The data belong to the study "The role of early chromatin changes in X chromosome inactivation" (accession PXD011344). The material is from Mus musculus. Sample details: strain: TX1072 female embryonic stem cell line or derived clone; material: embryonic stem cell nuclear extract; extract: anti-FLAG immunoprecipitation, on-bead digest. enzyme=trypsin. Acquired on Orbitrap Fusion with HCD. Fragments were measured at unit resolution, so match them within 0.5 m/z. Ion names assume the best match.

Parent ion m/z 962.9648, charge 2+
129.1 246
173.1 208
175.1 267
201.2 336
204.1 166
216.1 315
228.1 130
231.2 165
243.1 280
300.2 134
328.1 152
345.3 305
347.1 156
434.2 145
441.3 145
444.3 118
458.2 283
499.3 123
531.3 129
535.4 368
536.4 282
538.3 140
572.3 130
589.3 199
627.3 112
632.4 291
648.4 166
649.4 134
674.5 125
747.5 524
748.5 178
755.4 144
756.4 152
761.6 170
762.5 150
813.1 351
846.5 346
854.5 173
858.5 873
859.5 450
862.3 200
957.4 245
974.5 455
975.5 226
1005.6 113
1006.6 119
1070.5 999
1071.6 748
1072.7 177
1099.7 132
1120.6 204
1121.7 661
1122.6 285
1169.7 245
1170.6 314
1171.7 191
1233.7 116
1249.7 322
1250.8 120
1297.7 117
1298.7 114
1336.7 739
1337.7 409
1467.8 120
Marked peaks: y1 +R 175.1 | y3 +GL 345.3 | y4 +V 444.3 | y5 +S 531.3 | y6 +T 632.4 | y7 +D 747.5 | y8 +V 846.5 | y9 +Q 974.5 | y10 +F 1121.7 | y11 +Q 1249.7 | y12 +S 1336.7 | y13 +M 1467.8 | b2 +SQ 216.1 | b4 +NQ 458.2 | b5 +M 589.3 | b4-NH3 441.3 | b5-NH3 572.3 | a6 648.4 | y7 13C 748.5 | y9 13C 975.5 | y10 13C 1122.6 | y11 13C 1250.8 | y12 13C 1337.7
Proposed peptide: SQNQMSQFQVDTSVGLR
Probability: 0.99
Modified residues: none
Chemical formula: C79H129N25O29S
Calculated mass: 1923.9109 Da
Neutral mass: 1923.915 Da
Order taken from the database: S1-Q2, N3-Q4, G15-L16